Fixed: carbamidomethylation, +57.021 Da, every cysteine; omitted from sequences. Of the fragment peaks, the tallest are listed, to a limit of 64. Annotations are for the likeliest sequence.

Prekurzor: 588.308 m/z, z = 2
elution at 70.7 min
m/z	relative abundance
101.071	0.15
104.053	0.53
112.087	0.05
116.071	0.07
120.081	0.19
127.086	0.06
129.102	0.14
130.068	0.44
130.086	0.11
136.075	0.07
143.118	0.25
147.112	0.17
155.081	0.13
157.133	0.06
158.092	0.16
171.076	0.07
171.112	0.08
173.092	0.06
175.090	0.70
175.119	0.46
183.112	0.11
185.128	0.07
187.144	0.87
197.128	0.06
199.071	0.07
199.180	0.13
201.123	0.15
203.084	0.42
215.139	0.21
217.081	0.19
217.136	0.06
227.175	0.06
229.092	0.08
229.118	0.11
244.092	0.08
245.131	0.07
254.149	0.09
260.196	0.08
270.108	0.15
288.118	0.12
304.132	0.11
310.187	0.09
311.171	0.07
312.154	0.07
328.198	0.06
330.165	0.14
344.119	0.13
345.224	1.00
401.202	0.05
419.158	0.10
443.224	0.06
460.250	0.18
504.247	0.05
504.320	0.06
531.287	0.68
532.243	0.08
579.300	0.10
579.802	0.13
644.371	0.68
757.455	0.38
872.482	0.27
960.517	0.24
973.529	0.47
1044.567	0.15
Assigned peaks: 104.05 -> imm(M) | 112.09 -> imm(R-NH3) | 143.12 -> internal GI-CO | 155.08 -> internal AT-H2O | 157.13 -> internal LA-CO | 158.09 -> y1-NH3 | 171.11 -> internal GI | 173.09 -> internal AT | 175.09 -> a2 | 175.12 -> y1 | 185.13 -> internal LA | 199.07 -> internal TD-H2O | 199.18 -> internal LL-CO | 201.12 -> internal DL-CO | 203.08 -> b2 | 217.08 -> internal TD | 227.18 -> internal LL | 229.12 -> internal DL | 244.09 -> internal ADG | 270.11 -> internal ATD-H2O | 288.12 -> internal ATD | 304.13 -> b3 | 312.15 -> internal TDL-H2O | 328.20 -> y3-NH3 | 330.17 -> internal TDL | 345.22 -> y3 | 401.20 -> internal ATDL | 419.16 -> b4 | 443.22 -> y4-NH3 | 460.25 -> y4 | 504.25 -> a5 | 531.29 -> y5 | 532.24 -> b5 | 579.30 -> p-H2O(2+) | 579.80 -> p-H2O(2+)+i | 644.37 -> y6 | 757.46 -> y7 | 872.48 -> y8 | 973.53 -> y9 | 1044.57 -> y10
Proposed peptide: MATDLLADGIR, 99%
Modified residues: none
Elemental formula: C49H86N14O17S
Theoretical neutral mass: 1174.6016 Da
Bonds covered: 9 of 10
Source protein: Transaldolase (bma-tald-1, A0A0K0IZT0)
Location: 295-305
Species: Brugia malayi
Neutral mass: 1174.601 Da
Residues the ladder does not order: G9-I10

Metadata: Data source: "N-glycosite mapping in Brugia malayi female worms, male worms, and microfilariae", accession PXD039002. The material is from Brugia malayi. Experimental condition: material: microfilariae; time: microfilariae; treatment: PNGase F deglycosylation in 18O water; extract: total tryptic peptides (no enrichment). The sample was digested using trypsin. Tandem mass spectra were obtained on Q Exactive by means of HCD fragmentation.